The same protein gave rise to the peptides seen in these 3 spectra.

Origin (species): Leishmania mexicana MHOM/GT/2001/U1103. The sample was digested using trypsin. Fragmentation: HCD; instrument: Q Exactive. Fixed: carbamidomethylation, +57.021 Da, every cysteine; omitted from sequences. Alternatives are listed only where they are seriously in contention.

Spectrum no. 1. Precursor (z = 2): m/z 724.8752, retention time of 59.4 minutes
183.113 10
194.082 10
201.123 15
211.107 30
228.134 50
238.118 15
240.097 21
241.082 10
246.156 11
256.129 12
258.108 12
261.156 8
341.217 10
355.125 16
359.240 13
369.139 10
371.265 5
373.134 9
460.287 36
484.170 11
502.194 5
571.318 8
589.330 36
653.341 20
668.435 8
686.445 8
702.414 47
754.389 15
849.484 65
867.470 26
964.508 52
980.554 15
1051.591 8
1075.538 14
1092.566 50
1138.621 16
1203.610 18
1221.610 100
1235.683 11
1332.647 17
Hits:
- VQEQDFLETLAR [0.99]
Labelled peaks: b2-NH3 211.107, b2 228.134, QE-H2O internal 240.097, y2 246.156, QE internal 258.108, EQD-H2O internal 355.125, y3 359.240, EQD internal 373.134, y4 460.287, y5-H2O 571.318, y5 589.330, y6 702.414, y7 849.484, y8 964.508, y9-NH3 1075.538, y9 1092.566, y10 1221.610, y11-NH3 1332.647

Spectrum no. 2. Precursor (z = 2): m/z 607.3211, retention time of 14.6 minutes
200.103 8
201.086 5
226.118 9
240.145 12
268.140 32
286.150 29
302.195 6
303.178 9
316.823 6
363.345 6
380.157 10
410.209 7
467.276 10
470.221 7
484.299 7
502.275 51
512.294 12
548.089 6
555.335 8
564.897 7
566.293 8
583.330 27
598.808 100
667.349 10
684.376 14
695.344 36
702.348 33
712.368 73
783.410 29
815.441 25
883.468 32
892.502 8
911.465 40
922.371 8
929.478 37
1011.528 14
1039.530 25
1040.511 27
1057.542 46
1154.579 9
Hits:
- RQNIAEAQQR [0.99]
Labelled peaks: AQ internal 200.103, AE internal 201.086, b2-NH3 268.140, y2-NH3 286.150, y2 303.178, a4 484.299, y4 502.275, b4 512.294, a5 555.335, b5 583.330, precursor-NH3^2 598.808, a6 684.376, b6-NH3 695.344, y6 702.348, b6 712.368, b7 783.410, y7 815.441, a8 883.468, b8 911.465, y8 929.478, a9 1011.528, b9 1039.530, y9-NH3 1040.511, y9 1057.542

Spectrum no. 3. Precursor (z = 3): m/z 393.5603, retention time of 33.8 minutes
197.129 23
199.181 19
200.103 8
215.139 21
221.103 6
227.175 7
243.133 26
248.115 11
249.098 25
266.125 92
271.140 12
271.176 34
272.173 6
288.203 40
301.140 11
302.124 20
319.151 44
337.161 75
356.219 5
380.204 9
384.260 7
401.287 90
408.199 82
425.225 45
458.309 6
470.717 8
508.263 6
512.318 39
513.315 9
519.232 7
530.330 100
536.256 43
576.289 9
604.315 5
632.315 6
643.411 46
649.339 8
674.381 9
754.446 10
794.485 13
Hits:
- HQAAQLEIIR [0.99]
Labelled peaks: II-CO internal 199.181, QA internal 200.103, LE-CO internal 215.139, II internal 227.175, LE internal 243.133, b2-H2O 248.115, b2-NH3 249.098, b2 266.125, QAA internal 271.140, y2-NH3 271.176, y2 288.203, b3-H2O 319.151, b3 337.161, LEI internal 356.219, a4 380.204, y3-NH3 384.260, y3 401.287, b4 408.199, a5 508.263, y4-H2O 512.318, b5-NH3 519.232, y4 530.330, b5 536.256, b6-NH3 632.315, y5 643.411, b6 649.339, y6-NH3 754.446

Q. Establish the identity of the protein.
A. Meiosis-specific nuclear structural protein 1 (LMXM_29_3170, E9B191).

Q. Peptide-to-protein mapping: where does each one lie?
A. HQAAQLEIIR (108-117), VQEQDFLETLAR (144-155), RQNIAEAQQR (323-332).

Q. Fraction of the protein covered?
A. They cover 32 of 411 residues (8%).